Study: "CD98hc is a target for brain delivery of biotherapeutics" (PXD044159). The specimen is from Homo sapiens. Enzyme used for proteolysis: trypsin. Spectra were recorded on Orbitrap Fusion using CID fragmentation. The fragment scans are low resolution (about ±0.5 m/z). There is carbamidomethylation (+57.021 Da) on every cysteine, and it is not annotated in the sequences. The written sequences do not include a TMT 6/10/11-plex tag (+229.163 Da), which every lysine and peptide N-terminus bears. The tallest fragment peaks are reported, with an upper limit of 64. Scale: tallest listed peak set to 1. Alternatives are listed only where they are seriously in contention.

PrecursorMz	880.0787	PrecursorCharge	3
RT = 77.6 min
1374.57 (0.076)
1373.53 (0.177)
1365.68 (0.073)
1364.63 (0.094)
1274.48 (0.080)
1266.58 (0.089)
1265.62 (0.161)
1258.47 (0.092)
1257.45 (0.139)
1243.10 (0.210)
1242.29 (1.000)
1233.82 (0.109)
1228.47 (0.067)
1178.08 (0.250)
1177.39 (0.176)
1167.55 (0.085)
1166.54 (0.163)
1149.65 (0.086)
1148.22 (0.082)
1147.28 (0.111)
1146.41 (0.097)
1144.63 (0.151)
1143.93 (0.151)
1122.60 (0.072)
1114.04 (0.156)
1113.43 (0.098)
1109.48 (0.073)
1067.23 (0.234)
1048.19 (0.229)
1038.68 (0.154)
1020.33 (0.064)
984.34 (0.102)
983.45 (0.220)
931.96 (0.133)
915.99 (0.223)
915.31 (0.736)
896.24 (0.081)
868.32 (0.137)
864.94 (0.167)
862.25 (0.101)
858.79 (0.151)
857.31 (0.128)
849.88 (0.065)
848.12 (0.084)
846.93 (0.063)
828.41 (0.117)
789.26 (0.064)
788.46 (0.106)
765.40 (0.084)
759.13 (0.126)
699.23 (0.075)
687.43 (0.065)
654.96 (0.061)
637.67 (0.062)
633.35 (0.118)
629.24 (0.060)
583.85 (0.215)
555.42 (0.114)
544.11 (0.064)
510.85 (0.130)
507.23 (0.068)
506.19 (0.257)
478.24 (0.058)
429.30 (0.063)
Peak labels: y4 = 544.11, y6 = 759.13, y7 = 896.24, y8 = 983.45, y9 = 1146.41, y10 = 1274.48, y10 2+ = 637.67, y11 = 1373.53, y11 2+ = 687.43, y13 2+ = 765.40, y19 2+ = 1067.23, b2 = 506.19, b5 = 788.46, b7 = 1038.68, b8 = 1109.48, b9 = 1166.54, b10 = 1265.62, b10 2+ = 633.35, b11 = 1364.63, b13 2+ = 828.41, b17 2+ = 1048.19, b18 2+ = 1113.43, b20 2+ = 1242.29, y20-H2O 2+ = 1122.60, b7-H2O = 1020.33, a2 = 478.24, b2 13C = 507.23, b5 13C = 789.26, y8 13C = 984.34, b9 13C = 1167.55, b10 13C = 1266.58, b11 13C = 1365.68, y11 13C = 1374.57
Candidate sequences:
* FEPGQSYAGVVQYSHSQMQEH: 0.99
Mods: only the fixed ones | Molecular formula: C113[13C]4H169N30[15N]O37S | Error: +0.8 ppm | Matched intensity: 51% | Cleavages seen: 14 of 20 | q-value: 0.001 | Neutral mass: 2637.214 Da